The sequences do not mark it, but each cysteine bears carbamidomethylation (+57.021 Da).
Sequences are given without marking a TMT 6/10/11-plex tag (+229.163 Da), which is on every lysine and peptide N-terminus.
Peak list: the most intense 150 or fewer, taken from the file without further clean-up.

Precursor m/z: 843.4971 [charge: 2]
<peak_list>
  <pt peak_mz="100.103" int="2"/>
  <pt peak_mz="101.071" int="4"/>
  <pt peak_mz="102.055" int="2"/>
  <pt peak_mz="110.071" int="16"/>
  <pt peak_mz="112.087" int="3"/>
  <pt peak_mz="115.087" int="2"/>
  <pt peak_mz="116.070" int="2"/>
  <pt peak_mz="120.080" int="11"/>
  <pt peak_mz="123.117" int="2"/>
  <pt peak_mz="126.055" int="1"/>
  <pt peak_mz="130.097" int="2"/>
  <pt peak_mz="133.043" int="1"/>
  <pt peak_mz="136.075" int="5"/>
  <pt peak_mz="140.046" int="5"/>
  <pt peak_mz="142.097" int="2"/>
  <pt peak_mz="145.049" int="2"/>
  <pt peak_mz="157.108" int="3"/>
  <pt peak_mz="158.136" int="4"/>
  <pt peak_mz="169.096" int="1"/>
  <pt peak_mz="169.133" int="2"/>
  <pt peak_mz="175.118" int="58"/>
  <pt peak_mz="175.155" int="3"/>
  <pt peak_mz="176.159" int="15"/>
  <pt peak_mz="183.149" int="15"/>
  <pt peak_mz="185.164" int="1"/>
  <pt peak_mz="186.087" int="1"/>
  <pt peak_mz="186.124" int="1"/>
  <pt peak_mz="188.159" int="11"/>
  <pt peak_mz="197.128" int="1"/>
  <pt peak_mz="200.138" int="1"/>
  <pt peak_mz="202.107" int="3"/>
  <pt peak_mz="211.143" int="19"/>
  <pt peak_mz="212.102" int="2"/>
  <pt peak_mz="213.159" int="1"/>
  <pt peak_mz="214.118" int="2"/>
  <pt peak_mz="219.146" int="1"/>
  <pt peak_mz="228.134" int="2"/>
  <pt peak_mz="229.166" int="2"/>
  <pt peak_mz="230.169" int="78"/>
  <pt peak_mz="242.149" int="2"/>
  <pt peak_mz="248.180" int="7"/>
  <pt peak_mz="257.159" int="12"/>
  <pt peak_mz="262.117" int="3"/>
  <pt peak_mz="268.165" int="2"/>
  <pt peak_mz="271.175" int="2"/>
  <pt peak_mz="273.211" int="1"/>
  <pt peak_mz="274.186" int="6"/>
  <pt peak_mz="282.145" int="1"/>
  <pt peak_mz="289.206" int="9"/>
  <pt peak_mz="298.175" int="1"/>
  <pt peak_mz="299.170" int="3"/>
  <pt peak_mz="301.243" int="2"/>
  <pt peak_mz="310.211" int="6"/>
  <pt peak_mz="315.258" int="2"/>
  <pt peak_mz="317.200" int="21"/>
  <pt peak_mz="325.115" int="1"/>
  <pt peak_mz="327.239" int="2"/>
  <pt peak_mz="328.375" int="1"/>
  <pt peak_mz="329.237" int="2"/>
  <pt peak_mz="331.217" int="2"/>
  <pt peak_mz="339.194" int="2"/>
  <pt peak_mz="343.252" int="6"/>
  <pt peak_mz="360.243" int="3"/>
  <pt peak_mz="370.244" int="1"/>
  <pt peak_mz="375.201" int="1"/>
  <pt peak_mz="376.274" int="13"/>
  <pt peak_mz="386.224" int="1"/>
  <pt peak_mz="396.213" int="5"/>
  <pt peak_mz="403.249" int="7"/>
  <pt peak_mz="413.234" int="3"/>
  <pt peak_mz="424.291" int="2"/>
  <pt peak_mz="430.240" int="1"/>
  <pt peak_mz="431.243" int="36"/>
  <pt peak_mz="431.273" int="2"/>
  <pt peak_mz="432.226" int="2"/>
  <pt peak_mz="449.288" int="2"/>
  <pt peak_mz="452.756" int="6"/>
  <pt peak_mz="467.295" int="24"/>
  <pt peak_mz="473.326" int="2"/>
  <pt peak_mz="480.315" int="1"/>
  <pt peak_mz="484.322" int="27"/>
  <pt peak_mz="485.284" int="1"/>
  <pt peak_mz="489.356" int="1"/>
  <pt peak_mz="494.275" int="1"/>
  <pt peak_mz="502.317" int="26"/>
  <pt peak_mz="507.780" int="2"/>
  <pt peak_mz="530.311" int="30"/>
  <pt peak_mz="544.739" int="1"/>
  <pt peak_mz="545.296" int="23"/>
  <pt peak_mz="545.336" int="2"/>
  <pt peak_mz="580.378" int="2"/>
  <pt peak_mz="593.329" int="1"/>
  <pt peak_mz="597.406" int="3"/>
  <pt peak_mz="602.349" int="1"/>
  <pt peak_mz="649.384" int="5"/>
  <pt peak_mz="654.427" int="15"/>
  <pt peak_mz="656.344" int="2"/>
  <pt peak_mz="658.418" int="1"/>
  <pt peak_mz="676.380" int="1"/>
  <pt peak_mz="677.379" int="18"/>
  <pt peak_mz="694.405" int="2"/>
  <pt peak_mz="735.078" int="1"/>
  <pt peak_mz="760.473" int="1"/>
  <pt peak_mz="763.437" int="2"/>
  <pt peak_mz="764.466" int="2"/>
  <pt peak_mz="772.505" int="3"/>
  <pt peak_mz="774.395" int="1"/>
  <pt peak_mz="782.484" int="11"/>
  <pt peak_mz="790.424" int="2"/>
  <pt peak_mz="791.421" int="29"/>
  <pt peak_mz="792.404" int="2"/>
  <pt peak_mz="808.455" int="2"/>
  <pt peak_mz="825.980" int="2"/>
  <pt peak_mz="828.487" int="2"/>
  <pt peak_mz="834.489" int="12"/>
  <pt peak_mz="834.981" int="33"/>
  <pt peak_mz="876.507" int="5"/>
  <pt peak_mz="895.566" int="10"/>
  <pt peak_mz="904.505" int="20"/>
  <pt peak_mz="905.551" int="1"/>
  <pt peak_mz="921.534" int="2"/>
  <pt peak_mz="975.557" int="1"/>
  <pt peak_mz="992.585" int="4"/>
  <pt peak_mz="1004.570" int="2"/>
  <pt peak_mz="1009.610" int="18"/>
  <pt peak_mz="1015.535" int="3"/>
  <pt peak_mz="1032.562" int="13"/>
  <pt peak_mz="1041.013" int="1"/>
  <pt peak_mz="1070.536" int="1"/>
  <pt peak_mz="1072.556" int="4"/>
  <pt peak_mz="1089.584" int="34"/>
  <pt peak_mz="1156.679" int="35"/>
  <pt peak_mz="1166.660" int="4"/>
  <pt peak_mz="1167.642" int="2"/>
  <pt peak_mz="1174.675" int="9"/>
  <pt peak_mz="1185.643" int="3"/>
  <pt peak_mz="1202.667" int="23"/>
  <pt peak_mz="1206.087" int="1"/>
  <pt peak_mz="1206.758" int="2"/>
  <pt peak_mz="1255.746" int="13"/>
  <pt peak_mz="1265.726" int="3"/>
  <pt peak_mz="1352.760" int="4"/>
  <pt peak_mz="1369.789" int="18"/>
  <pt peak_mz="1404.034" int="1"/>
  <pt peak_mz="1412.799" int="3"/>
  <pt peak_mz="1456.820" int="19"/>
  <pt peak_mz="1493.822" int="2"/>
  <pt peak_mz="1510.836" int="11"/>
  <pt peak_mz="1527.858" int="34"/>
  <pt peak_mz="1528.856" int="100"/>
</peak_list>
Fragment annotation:
immonium Q: 101.071
immonium R-NH3: 112.087
immonium F: 120.080
y1-H2O: 157.108
y1: 175.118
internal-LP-CO: 183.149
internal-IV-CO: 185.164
internal-QG: 186.087
internal-NV-CO: 186.124
internal-NL-CO: 200.138
internal-LP: 211.143
internal-IV: 213.159
internal-NV: 214.118
internal-NL: 228.134
cleaved tag: 230.169
internal-LQ: 242.149
y2-NH3: 257.159
internal-FN: 262.117
internal-GLP: 268.165
y2: 274.186
a1: 289.206
internal-LQG: 299.170
internal-PIV: 310.211
b1: 317.200
y3-NH3: 370.244
internal-FNL: 375.201
a2: 403.249
b2-H2O: 413.234
b2: 431.243
y4-NH3: 467.295
y4: 484.322
a3: 502.317
b3: 530.311
y5-NH3: 580.378
y5: 597.406
a4: 649.384
y6: 654.427
b4: 677.379
b5-NH3: 774.395
y7: 782.484
b5: 791.421
p-H2O 2+: 834.489
p-NH3 2+: 834.981
a6: 876.507
y8: 895.566
b6: 904.505
y9-NH3: 992.585
a7: 1004.570
y9: 1009.610
b7-NH3: 1015.535
b7: 1032.562
b8-NH3: 1072.556
b8: 1089.584
y10: 1156.679
a9: 1174.675
b9-NH3: 1185.643
b9: 1202.667
y11: 1255.746
y12-NH3: 1352.760
y12: 1369.789
b11: 1412.799
Proposed sequence: SNVFNLQGLPIVR
Match confidence: very high
Other possibilities: none in contention
Mods: only the fixed ones
Formula: C74[13C]4H129N20[15N]O20
Theoretical neutral mass: 1684.9827 Da
Explained intensity: 65%
Bond coverage: 11 of 12
Source protein: MACPF domain-containing protein (NEMVEDRAFT_v1g115372, A7SEK6)
Position in protein: 527-539
Species: Nematostella vectensis
Precursor neutral mass: 1684.980 Da
Residues whose order the peaks leave open: P10-I11

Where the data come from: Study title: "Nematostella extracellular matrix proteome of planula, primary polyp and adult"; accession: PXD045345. Derived from Nematostella vectensis. Mesoglea decellularized with N-lauryl-sarcosinate and water washes; proteins solubilized in 1 M DTT at 90 °C, TCA precipitated, SP3 trypsin digestion, TMT10plex labelling pooled as TMT9plex, offline high pH RP fractionation, LC-MS/MS on Q Exactive. Sample conditions: material: decellularized mesoglea (extracellular matrix). The sample was digested using trypsin. Measurements were performed with Q Exactive as the instrument.